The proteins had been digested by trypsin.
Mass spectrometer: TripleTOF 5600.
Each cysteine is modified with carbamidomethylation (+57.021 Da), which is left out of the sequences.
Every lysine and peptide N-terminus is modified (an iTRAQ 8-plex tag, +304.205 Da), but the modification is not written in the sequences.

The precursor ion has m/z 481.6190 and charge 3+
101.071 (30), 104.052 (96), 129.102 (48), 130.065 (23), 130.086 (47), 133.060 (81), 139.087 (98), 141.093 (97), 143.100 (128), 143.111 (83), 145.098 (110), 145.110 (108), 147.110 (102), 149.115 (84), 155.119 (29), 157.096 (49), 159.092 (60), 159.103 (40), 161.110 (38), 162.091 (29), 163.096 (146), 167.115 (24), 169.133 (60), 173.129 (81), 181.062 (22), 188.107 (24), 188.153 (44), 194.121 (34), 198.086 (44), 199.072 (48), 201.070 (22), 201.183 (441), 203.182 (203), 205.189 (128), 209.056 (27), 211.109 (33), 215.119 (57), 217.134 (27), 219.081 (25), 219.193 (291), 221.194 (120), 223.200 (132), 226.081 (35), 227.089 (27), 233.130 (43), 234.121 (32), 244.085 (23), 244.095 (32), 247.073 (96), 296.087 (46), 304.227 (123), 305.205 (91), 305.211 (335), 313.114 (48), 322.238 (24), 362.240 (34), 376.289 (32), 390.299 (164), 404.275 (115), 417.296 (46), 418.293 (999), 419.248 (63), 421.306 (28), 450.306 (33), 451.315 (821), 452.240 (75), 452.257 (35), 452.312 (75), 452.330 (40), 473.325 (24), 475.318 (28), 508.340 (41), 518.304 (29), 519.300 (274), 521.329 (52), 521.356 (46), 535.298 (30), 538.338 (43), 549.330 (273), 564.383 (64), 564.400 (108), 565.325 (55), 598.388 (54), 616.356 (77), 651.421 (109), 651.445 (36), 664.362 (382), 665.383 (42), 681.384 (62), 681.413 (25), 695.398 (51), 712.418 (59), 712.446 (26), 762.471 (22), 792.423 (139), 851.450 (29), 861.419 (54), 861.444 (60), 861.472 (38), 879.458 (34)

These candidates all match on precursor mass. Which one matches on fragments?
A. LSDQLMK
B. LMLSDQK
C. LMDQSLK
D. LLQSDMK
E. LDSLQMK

C, peptide LMDQSLK. Ion matches (b and y): 2 for A, 3 for B, 8 for C, 2 for D and 2 for E.

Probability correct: 0.99
Fragment assignments: y1 = 451.315 | y2 = 564.400 | y3 = 651.445 | b1 = 418.293 | b2 = 549.330 | b3 = 664.362 | b4 = 792.423 | b5 = 879.458 | y4-NH3 = 762.471 | b5-H2O = 861.444 | a1 = 390.299 | immonium Q = 101.071 | immonium M = 104.052 | tag ion = 305.211